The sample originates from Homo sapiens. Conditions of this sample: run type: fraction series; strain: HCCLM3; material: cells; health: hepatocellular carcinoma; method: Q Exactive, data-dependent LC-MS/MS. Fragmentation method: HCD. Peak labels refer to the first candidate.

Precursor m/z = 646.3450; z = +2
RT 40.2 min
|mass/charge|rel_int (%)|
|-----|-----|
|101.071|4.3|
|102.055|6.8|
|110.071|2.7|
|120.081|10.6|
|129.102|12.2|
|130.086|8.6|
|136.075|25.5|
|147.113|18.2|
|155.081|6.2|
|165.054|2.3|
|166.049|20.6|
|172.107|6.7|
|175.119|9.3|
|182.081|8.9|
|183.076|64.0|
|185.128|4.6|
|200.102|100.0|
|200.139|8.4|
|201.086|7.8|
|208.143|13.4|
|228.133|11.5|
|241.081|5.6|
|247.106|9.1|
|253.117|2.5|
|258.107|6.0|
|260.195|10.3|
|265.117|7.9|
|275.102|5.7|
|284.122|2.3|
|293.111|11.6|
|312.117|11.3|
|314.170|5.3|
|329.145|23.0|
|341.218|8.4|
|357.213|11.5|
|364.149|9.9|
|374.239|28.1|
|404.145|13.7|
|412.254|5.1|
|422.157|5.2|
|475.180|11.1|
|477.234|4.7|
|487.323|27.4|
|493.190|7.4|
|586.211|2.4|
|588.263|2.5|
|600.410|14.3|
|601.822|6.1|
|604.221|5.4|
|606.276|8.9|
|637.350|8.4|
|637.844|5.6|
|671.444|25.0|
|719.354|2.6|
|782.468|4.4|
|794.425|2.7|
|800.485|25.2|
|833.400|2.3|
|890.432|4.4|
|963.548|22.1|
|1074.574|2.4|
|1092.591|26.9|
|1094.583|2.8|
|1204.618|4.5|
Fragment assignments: immonium Q = 101.071, immonium E = 102.055, y1-18 = 129.102, y1-17 = 130.086, immonium Y = 136.075, y1 = 147.113, a2 = 172.107, b2-17 = 183.076, internal AL = 185.128, b2 = 200.102, internal LN-28 = 200.139, internal EA = 201.086, internal LN = 228.133, internal QE = 258.107, y2 = 260.195, internal EY-28 = 265.117, internal EY-18 = 275.102, internal EY = 293.111, b3-17 = 312.117, internal EAL = 314.170, b3 = 329.145, internal LLN = 341.218, y3-17 = 357.213, internal YEA = 364.149, y3 = 374.239, internal EYE-18 = 404.145, internal ALLN = 412.254, internal EYE = 422.157, b4-17 = 475.180, internal YEAL = 477.234, y4 = 487.323, internal EYEA = 493.190, y5 = 600.410, y10-18(2+) = 601.822, b5-17 = 604.221, y6 = 671.444, y7-18 = 782.468, y7 = 800.485, y8 = 963.548, y9-18 = 1074.574, y9 = 1092.591
Top candidate: AQEYEALLNIK
Match probability: 0.99
Could also be: none in contention
PTMs: none
Calculated monoisotopic mass: 1290.6820 Da
Intensity explained: 82%
Source protein: Keratin, type I cytoskeletal 18 (KRT18, P05783)
Residues: 360-370
Species: Homo sapiens